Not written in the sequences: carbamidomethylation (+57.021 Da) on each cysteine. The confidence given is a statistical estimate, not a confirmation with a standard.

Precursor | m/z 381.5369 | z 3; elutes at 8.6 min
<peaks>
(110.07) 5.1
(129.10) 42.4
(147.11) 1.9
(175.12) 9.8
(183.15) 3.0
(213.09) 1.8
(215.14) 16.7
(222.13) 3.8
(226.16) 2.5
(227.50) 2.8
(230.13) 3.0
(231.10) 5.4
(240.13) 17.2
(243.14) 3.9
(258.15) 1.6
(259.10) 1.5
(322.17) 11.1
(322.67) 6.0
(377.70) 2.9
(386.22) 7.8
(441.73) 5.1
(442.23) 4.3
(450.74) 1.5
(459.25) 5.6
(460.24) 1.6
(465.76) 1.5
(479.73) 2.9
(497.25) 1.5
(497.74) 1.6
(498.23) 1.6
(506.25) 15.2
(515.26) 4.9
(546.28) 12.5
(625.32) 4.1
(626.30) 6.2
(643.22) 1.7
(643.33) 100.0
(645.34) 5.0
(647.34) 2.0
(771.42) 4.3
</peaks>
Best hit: LEEKPSHFR
Reliability: 0.99
PTMs: none
Chemical formula: C51H79N15O15
Theoretical neutral mass: 1141.5880 Da
Error: +0.8 ppm
Bonds covered: 7 of 8
Measured neutral mass: 1141.589 Da
Stretches of unproven order: H7-F8
Fragment ions:
y5	643.33
int(EK-H2O)	240.13
a2	215.14
y8-H2O²⁺	506.25
y4	546.28
y5²⁺	322.17
y1	175.12
y6²⁺	386.22
y5-NH3	626.30
y3	459.25
imm(H)	110.07
y7-H2O²⁺	441.73
y8²⁺	515.26
y6	771.42
y7-NH3²⁺	442.23
y5-H2O	625.32
b2	243.14
y3²⁺	230.13
y6-NH3²⁺	377.70
int(EK)	258.15
y7²⁺	450.74

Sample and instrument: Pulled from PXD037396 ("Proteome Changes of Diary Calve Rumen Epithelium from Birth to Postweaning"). Organism(s): Bos taurus. Digestion protease: trypsin. The peptide ions were fragmented by HCD; the mass spectrometer was Q Exactive HF.